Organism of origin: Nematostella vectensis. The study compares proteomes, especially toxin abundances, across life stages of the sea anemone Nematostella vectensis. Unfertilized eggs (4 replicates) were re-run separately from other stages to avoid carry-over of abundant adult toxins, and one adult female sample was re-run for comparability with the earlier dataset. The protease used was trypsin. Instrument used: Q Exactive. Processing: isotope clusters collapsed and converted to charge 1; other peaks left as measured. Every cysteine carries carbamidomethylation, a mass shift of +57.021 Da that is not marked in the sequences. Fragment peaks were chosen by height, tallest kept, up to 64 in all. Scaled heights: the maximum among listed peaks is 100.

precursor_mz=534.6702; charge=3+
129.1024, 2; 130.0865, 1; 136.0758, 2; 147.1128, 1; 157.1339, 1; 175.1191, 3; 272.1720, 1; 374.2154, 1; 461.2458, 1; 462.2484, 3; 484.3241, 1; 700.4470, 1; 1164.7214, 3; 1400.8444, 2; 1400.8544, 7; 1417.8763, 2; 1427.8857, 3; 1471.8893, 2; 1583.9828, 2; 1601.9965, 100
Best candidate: IAPRPVAGSLRPIVR
Estimated confidence: high
Calculated mass: 1600.9889 Da | Precursor mass error: -0.1 ppm | Bonds covered: 4 of 14 | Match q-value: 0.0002 | Order not fixed by the main ion series: I1-A2, P3-R4, P5-R11, P12-V14
Peak assignments:
129.1024, 2 unassigned; 130.0865, 1 unassigned; 136.0758, 2 unassigned; 147.1128, 1 unassigned; 157.1339, 1 a2; 175.1191, 3 y1; 272.1720, 1 unassigned; 374.2154, 1 unassigned; 461.2458, 1 unassigned; 462.2484, 3 unassigned; 484.3241, 1 y4; 700.4470, 1 unassigned; 1164.7214, 3 y11; 1400.8444, 2 y13-NH3; 1400.8544, 7 unassigned; 1417.8763, 2 y13; 1427.8857, 3 b14; 1471.8893, 2 y14-NH3; 1583.9828, 2 unassigned; 1601.9965, 100 p